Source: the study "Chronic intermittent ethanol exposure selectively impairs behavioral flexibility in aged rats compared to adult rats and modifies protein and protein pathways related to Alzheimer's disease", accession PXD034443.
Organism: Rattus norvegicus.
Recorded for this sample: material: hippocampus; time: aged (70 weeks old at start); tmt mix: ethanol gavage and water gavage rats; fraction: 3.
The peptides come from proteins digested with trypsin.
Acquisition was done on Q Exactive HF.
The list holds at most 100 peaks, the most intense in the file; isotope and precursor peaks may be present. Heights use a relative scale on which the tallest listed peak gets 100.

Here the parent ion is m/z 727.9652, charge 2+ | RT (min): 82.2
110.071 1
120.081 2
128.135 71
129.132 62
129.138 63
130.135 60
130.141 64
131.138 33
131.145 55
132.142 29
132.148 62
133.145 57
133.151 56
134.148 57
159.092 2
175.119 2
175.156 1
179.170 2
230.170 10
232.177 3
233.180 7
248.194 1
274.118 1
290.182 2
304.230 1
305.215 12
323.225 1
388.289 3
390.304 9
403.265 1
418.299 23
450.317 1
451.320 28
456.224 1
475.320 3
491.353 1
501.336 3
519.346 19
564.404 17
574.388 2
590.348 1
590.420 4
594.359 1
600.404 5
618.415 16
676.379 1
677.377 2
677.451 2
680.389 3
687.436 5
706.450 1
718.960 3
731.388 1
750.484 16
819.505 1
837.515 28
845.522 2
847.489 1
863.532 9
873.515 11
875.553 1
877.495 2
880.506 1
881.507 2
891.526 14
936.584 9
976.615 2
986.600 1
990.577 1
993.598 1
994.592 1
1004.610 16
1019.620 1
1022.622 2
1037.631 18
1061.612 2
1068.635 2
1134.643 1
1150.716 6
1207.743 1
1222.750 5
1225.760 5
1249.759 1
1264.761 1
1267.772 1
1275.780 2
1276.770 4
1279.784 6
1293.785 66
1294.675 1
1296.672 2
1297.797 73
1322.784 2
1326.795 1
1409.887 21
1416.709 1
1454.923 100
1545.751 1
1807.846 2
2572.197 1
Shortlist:
- [TMTpro]-LTVSWLK[TMTpro], probability 0.60
- [TMTpro]-ITVSWLK[TMTpro], probability 0.40
The I/L forms fit the peaks equally well.
Peak labels, taking the likeliest candidate:
reporter 128.135
reporter 129.132
reporter 129.138
reporter 130.135
reporter 130.141
reporter 131.138
reporter 131.145
reporter 132.142
reporter 132.148
reporter 133.145
reporter 133.151
reporter 134.148
Imm-W 159.092
cleaved tag 305.215
a1 390.304
b1 418.299
y1 451.320
a2 491.353
b2-18 501.336
b2 519.346
y2 564.404
a3 590.420
b3-18 600.404
b3 618.415
b4-18 687.436
precursor-18(2+) 718.960
y3 750.484
y4-18 819.505
y4 837.515
a5 863.532
b5-18 873.515
b5 891.526
y5 936.584
a6 976.615
b6-18 986.600
b6 1004.610
y6-18 1019.620
y6 1037.631
precursor 1454.923